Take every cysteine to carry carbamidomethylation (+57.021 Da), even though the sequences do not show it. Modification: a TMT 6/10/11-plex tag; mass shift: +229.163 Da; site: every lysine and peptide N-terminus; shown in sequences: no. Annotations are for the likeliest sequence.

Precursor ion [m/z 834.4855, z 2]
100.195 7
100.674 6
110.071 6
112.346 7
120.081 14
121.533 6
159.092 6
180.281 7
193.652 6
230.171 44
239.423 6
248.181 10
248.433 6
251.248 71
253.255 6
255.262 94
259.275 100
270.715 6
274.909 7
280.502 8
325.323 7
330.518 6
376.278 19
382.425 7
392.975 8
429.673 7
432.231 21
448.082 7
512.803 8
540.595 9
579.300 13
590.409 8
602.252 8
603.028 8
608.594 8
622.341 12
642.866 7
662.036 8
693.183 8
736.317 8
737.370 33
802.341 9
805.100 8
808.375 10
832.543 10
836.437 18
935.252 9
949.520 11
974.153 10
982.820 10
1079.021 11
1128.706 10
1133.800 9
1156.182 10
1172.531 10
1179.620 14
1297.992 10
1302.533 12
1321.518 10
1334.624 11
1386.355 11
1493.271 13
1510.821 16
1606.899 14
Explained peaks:
- F immonium, 120.081
- cleaved tag, 230.171
- y1, 376.278
- b2, 432.231
- b3, 579.300
- y3, 590.409
- b5, 737.370
- y5, 832.543
- b6, 836.437
- b7, 949.520
- b9, 1179.620
Putative IDs:
1. SDFASVLETLK - very high, 99%
Elemental formula: C70[13C]8H128N14[15N]2O23
Calculated monoisotopic mass: 1666.9547 Da
Bonds covered: 8 of 10
Species: Mytilus galloprovincialis
Residues the ladder does not order: S1-D2, A4-S5

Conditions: Origin (species): Mytilus galloprovincialis. Recorded for this sample: run type: fraction series; material: gills; mixed conditions: control, solvent control (acetone) and TDCPP 10 µg/L at 7 and 28 days; extract: high pH reversed-phase peptide fraction; fraction: fraction 6. Enzyme used for proteolysis: trypsin. Acquired on LTQ Orbitrap Elite.